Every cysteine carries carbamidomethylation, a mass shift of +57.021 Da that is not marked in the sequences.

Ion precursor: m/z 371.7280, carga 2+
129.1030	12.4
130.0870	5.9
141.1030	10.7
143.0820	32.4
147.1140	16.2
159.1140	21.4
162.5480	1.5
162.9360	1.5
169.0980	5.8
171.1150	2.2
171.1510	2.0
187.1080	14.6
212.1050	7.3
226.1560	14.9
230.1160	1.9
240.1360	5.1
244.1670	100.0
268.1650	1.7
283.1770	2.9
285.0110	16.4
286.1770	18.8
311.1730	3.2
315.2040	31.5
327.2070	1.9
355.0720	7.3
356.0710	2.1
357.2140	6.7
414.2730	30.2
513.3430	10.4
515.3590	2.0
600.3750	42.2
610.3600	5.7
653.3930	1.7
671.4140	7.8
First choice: AASVVAPK
Probability: 99%
Modifications: none; Formula: C33H59N9O10; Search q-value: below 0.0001; Protein's organism: Arabidopsis thaliana; Residues the ladder does not order: none
Peak labels: y1 147.1140, y2 244.1670, y3 315.2040, y4 414.2730, y5 513.3430, y6 600.3750, y7 671.4140, b2 143.0820, b3 230.1160, y1-H2O 129.1030, y1-NH3 130.0870, y2-H2O 226.1560, y7-H2O++ 327.2070, b3-H2O 212.1050, b4-H2O 311.1730, internal AP-CO 141.1030, internal SV-CO 159.1140, internal AP 169.0980, internal VA 171.1150, internal SV 187.1080, internal VAP 268.1650, internal SVV 286.1770, internal ASVV 357.2140

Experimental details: Organism of origin: Arabidopsis thaliana. The sample: strain: Col-0; genotype: wild type; material: seedlings (cotyledons); treatment: lincomycin; time: 6 days after sowing; extract: soluble protein fraction. Protein digestion was performed with trypsin. MS used: Q Exactive.